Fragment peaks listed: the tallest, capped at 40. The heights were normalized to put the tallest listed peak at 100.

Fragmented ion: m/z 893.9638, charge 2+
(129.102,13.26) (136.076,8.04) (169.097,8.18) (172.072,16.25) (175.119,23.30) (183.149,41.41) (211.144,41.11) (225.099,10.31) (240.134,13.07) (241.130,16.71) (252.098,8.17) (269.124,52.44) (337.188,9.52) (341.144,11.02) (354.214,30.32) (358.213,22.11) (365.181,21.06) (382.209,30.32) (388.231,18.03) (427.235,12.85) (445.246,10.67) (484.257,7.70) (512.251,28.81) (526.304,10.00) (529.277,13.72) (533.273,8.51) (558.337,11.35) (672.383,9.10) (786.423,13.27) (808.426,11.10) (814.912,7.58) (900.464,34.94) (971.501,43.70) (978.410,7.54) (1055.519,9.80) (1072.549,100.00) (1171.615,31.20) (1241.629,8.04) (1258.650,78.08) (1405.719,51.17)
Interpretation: GNPLFSVTANNNGINVR
ID confidence: 99%
Modifications: none | Formula: C76H123N25O25 | Monoisotopic mass: 1785.9122 Da | Matched intensity: 86% | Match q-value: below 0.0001 | Protein: WSC domain-containing protein (Esi_0012_0076, D8LDH3) | Protein positions: 159-175 | Species: Ectocarpus siliculosus | Stretches of unproven order: G1-N2, G13-I14, N15-V16
Identified fragments:
ion	m/z
y_1	175.12
y_3	388.23
y_5	558.34
y_6	672.38
y_7	786.42
y_8	900.46
y_9	971.50
y_10	1072.55
y_11	1171.62
y_12	1258.65
y_13	1405.72
y_15++	808.43
b_2	172.07
b_3	269.12
b_4	382.21
b_5	529.28
y_10-NH3	1055.52
y_12-NH3	1241.63
b_3-NH3	252.10
b_4-NH3	365.18
b_5-NH3	512.25
a_3	241.13
a_4	354.21
int PL-CO	183.15
int PL	211.14
int PLF	358.21
int PLFS	445.25

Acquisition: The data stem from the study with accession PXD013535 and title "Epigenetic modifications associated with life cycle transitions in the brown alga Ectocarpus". The sample was taken from Ectocarpus siliculosus. Sample conditions: strain: Ec32; material: histones from isolated nuclei; extract: acid-extracted histones, SDS-PAGE gel band, protease digest. Proteins were proteolysed with trypsin. Spectra were acquired by HCD fragmentation; the instrument was Q Exactive HF-X.